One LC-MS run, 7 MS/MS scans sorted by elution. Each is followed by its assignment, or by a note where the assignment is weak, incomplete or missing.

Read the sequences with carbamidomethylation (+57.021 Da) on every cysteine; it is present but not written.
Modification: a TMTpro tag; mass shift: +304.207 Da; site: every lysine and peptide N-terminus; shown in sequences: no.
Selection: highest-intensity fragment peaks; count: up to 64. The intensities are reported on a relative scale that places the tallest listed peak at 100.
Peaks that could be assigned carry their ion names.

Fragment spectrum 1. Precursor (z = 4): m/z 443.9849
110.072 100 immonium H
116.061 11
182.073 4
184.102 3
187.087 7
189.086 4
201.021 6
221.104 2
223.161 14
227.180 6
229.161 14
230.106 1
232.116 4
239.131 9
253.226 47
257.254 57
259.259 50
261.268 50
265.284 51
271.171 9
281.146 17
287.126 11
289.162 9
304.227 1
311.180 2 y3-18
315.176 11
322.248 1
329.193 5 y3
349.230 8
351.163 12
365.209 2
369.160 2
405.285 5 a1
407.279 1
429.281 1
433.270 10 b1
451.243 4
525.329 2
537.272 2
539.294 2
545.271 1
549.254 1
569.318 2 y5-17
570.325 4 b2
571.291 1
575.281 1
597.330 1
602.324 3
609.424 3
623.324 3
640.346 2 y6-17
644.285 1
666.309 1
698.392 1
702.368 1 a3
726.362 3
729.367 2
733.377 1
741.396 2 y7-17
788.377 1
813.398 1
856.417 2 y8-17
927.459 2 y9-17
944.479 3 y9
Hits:
1. QHCVADTATRPGR, probability 90%
Elemental formula: C66[13C]7H122N24[15N]2O23S; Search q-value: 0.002

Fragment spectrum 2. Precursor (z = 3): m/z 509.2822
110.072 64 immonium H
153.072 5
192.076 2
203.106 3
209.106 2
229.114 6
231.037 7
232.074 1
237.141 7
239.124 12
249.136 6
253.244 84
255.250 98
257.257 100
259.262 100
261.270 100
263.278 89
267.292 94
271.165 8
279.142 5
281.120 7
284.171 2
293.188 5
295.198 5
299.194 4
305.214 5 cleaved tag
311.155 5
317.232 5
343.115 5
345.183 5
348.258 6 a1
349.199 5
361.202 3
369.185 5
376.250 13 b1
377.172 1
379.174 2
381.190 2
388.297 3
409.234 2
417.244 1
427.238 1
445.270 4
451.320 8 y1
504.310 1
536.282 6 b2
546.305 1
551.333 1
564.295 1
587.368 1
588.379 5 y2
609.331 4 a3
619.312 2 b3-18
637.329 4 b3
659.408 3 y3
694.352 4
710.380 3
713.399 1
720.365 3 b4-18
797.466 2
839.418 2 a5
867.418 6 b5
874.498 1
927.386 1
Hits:
1. ACTTEAHK, probability 90%
Elemental formula: C52[13C]14H110N14[15N]4O20S; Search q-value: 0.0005

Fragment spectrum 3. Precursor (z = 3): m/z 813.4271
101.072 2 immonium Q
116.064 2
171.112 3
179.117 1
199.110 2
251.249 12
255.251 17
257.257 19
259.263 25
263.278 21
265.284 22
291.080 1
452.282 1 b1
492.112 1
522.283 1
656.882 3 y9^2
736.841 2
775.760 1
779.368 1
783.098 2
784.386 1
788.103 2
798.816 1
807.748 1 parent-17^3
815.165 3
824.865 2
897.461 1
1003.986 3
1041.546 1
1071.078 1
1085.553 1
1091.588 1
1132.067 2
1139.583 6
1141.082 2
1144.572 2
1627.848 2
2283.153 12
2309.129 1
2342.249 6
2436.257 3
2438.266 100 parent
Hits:
1. FQEQECPPSPEPTRK, probability 60%

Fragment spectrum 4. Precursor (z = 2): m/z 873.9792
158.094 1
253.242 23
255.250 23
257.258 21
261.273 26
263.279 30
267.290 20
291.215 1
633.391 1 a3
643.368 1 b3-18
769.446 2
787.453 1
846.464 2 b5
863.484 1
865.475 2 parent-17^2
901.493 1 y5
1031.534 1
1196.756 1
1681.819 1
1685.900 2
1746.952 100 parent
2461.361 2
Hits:
1. QEVGQSFSEK, probability 60%

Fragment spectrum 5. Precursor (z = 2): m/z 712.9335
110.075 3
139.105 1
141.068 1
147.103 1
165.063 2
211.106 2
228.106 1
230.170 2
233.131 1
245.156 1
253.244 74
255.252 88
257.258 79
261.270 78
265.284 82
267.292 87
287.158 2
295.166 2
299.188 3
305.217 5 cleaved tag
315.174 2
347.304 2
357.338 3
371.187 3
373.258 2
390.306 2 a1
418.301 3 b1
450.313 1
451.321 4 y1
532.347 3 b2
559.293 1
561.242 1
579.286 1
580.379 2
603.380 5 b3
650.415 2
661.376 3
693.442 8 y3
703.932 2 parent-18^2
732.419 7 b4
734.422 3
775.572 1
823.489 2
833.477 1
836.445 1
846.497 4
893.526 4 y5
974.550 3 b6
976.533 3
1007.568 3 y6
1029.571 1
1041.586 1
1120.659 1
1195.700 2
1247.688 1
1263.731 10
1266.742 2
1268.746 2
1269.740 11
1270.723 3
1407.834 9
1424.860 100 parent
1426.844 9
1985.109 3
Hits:
1. INAEIEK, probability 90%
Elemental formula: C51[13C]14H111N11[15N]4O19; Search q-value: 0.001

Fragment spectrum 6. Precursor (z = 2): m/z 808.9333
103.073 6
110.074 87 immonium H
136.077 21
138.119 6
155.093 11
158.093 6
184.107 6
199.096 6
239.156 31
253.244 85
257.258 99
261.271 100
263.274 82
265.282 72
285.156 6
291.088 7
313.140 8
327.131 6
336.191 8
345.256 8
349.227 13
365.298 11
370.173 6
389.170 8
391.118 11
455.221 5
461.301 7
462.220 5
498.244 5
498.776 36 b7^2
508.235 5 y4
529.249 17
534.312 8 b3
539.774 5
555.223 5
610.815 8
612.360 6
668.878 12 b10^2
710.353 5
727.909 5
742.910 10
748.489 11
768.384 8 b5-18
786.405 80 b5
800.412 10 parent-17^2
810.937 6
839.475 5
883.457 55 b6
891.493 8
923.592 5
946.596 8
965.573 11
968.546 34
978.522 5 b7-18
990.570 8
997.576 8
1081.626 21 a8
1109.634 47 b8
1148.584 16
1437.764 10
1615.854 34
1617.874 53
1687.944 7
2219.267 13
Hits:
1. ATGHDPIILNFD, probability 98%
Elemental formula: C67[13C]7H114N16[15N]2O22; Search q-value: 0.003

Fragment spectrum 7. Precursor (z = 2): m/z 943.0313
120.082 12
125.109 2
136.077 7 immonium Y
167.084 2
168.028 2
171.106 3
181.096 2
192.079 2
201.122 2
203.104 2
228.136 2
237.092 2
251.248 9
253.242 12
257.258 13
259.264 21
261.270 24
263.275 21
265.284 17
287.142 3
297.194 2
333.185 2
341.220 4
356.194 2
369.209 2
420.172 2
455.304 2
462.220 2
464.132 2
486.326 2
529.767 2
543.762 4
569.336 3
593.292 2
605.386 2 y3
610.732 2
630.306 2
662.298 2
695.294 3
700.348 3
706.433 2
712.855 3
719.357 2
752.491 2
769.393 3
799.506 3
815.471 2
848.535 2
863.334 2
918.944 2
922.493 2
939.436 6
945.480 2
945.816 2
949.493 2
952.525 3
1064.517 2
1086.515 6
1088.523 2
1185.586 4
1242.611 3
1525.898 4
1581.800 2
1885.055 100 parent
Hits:
1. EVYELLDNPGK, probability 60%

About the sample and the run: The sample was obtained from Cricetulus griseus. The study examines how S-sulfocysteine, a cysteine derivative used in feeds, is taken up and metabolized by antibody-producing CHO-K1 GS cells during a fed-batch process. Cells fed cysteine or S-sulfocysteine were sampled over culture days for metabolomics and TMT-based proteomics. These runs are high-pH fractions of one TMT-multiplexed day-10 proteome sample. Sample details: run type: fraction series; strain: CHO-K1 GS; material: cells; extract: tryptic peptides, high pH reversed-phase fraction; fraction: fraction 2. The protein sample was treated with trypsin for digestion. Analysis was carried out on timsTOF Pro.